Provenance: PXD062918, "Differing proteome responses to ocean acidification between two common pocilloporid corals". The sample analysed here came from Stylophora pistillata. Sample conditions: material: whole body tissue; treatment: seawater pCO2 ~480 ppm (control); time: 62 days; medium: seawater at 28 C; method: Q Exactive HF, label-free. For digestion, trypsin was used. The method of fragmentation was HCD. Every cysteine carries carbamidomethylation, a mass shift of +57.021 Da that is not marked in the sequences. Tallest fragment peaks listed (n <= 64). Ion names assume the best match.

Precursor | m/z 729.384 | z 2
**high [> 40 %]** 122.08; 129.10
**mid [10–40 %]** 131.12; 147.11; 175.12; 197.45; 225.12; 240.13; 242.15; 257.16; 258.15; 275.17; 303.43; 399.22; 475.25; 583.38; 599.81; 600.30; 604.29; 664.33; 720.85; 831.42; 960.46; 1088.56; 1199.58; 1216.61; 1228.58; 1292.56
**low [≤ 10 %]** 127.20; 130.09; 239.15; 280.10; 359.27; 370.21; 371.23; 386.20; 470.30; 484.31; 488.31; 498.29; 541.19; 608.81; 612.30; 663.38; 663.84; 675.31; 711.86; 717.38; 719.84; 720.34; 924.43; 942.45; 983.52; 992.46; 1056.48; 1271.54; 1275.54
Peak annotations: y1-H2O 129.10; y1-NH3 130.09; y1 147.11; b2-NH3 225.12; b2 242.15; y2-H2O 257.16; y2-NH3 258.15; y2 275.17; b3 370.21; y3-H2O 386.20; y4 475.25; y10-H2O^2 599.81; y5 604.29; y10^2 608.81; y11-NH3^2 664.33; y6 717.38; y7 831.42; y8-H2O 942.45; y8 960.46; b8 983.52; y9 1088.56; y10-NH3 1199.58; y10 1216.61
Likeliest peptide: LQQKENLEAEQK
Probability: 99%
PTMs: none; Formula: C61H104N18O23; Monoisotopic mass: 1456.7522 Da; Share of listed intensity explained: 49%; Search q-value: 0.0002; Protein match: Eukaryotic translation initiation factor 3 subunit A (AWC38_SpisGene19114, A0A2B4RJR8); Precursor neutral mass: 1456.753 Da; Order not shown by the fragments: L1-Q2, A9-E10